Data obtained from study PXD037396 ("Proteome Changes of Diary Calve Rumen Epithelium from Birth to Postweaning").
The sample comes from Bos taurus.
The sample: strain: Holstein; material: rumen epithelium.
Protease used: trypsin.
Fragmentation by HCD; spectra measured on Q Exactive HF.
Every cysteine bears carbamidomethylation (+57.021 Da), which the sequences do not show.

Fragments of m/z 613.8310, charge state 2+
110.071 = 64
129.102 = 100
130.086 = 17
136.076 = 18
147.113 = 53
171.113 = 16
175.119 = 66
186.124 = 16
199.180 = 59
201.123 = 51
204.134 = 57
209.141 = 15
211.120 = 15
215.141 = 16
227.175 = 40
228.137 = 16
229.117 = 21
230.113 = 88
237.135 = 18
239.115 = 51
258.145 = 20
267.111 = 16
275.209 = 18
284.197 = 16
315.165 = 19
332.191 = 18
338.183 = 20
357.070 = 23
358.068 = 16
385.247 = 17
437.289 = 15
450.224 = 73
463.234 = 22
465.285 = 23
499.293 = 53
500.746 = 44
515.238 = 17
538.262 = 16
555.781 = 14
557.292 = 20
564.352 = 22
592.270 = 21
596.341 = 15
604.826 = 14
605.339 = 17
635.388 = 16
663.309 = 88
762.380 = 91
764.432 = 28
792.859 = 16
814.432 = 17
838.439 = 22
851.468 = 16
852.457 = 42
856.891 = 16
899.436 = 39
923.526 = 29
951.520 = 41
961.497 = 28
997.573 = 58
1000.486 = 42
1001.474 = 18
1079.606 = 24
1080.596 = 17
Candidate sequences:
- ILTHVAEMQGK: near certain, 99%
Modifications: none; Molecular formula: C53H91N15O16S; Backbone bonds with an ion: 10 of 10; Protein match: Sad1 and UNC84 domain containing 2 (SUN2, F6PTU3); Organism: Bos taurus; Stretches of unproven order: none
Matched peaks: 129.102 -> y1-H2O, 762.380 -> y7, 663.309 -> y6, 450.224 -> y8(2+), 110.071 -> imm H, 199.180 -> a2, 204.134 -> y2, 147.113 -> y1, 239.115 -> internal TH, 500.746 -> y9(2+), 1000.486 -> y9, 227.175 -> b2, 899.436 -> y8, 764.432 -> b7, 465.285 -> b4, 463.234 -> y4, 564.352 -> b5, 592.270 -> y5, 557.292 -> y10(2+), 338.183 -> internal THV, 315.165 -> y3-NH3, 237.135 -> internal HV, 332.191 -> y3, 130.086 -> y1-NH3, 186.124 -> y2-H2O, 171.113 -> internal VA, 215.141 -> internal LT, 635.388 -> b6, 437.289 -> a4, 209.141 -> internal HV-CO, 211.120 -> internal TH-CO, 604.826 -> precursor-H2O(2+)